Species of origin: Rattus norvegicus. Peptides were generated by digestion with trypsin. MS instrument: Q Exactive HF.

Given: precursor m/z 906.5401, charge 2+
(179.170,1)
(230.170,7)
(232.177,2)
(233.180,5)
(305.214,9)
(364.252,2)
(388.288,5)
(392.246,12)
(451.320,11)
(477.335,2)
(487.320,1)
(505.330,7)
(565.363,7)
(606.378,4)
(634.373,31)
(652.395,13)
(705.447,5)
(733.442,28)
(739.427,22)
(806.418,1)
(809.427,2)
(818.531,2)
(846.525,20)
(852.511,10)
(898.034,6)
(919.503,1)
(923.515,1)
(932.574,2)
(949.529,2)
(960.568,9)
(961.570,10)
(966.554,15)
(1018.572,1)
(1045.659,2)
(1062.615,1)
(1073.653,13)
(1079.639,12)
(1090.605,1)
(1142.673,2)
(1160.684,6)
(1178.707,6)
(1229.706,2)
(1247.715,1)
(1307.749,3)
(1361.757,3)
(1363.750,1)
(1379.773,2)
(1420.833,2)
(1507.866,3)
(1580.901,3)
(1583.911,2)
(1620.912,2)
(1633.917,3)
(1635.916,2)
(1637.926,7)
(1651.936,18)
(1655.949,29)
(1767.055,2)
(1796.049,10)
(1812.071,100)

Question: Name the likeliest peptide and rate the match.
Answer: [TMTpro]-SLEVLNLSSNK[TMTpro]
Match confidence: firm
Also possible: none close

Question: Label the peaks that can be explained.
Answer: p = 1812.071; b3 = 634.373; b4 = 733.442; y4 = 739.427; b5 = 846.525; y6 = 966.554; b7 = 1073.653; y3 = 652.395; y7 = 1079.639; b1 = 392.246; y1 = 451.320; y5 = 852.511; b6 isotope = 961.570; b6 = 960.568; tag ion = 305.214; y2 = 565.363; b2 = 505.330; b8 = 1160.684; p-NH3^2+ = 898.034; y8 = 1178.707; a4 = 705.447; a3 = 606.378; y9 = 1307.749; b10 = 1361.757; y6-NH3 = 949.529; y10 = 1420.833; a6 = 932.574; a2 = 477.335; b9-H2O = 1229.706; a5 = 818.531; a7 = 1045.659; b8-H2O = 1142.673; a1 = 364.252; b9 = 1247.715; y7-NH3 = 1062.615; b2-H2O = 487.320

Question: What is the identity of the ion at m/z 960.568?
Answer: Peak at m/z 960.568, assigned b6: the first 6 residues (SLEVLN), charge 1+.

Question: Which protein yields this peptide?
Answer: Oligodendrocyte-myelin glycoprotein (Omg, F7EYB9), residues 150 to 160; the same sequence is also encoded elsewhere (other genes: 1).

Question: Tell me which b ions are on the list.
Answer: b1, b2, b3, b4, b5, b6, b7, b8, b9 and b10.

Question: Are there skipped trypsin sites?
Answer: Missed sites: 0.